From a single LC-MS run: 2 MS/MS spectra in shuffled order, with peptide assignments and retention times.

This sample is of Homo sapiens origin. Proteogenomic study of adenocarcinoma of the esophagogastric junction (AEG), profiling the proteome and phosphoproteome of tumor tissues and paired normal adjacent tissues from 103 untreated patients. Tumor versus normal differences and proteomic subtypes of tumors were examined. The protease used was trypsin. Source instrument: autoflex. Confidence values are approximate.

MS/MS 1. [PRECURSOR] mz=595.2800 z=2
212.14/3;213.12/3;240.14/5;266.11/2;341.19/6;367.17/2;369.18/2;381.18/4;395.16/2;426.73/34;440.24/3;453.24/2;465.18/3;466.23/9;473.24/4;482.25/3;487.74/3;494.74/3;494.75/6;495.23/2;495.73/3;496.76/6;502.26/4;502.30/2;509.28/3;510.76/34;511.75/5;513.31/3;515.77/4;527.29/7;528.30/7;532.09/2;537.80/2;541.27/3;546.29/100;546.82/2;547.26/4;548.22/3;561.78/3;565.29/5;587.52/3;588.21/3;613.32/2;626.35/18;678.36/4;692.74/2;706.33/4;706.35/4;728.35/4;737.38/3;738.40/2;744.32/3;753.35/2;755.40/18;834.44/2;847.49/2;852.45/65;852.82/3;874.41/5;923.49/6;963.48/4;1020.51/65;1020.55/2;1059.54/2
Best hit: VS(ph)APEVSVGHK (99%)
Fragment annotation: 240.14 is b_3-H3PO4; 341.19 is y_3; 426.73 is y_8^2; 453.24 is y_9-H2O^2; 466.23 is b_5-H3PO4; 473.24 is b_10-H3PO4^2; 496.76 is y_10-H3PO4^2; 509.28 is y_5-H2O; 527.29 is y_5; 546.29 is prec-H3PO4^2; 565.29 is b_6-H3PO4; 626.35 is y_6; 755.40 is y_7; 834.44 is y_8-H2O; 852.45 is y_8; 923.49 is y_9
Retention time: 25.0 min

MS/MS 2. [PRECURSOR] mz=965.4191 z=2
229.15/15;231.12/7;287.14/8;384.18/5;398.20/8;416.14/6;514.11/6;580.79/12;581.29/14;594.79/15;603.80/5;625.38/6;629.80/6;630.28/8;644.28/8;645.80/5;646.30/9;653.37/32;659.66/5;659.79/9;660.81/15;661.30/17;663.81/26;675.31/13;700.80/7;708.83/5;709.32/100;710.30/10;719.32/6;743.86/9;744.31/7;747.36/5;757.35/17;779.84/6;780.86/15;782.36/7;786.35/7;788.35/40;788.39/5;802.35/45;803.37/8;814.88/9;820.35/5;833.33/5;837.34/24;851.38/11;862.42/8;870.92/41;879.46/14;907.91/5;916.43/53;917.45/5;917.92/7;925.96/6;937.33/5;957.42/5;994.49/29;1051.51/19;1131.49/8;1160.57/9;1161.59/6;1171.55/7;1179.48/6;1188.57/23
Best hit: SAQPLRPEDGHC(cam)S(ph)WPL (99%)
Fragment annotation: 229.15 is y_2; 287.14 is b_3; 384.18 is b_4; 594.79 is b_11^2; 625.38 is a_6; 644.28 is y_5-H3PO4; 653.37 is b_6; 709.32 is b_13-H3PO4^2; 802.35 is b_14-H3PO4^2; 879.46 is b_8; 916.43 is prec-H3PO4^2; 994.49 is b_9; 1051.51 is b_10; 1160.57 is a_11; 1171.55 is b_11-NH3; 1179.48 is y_10-H3PO4; 1188.57 is b_11
Retention time: 46.0 min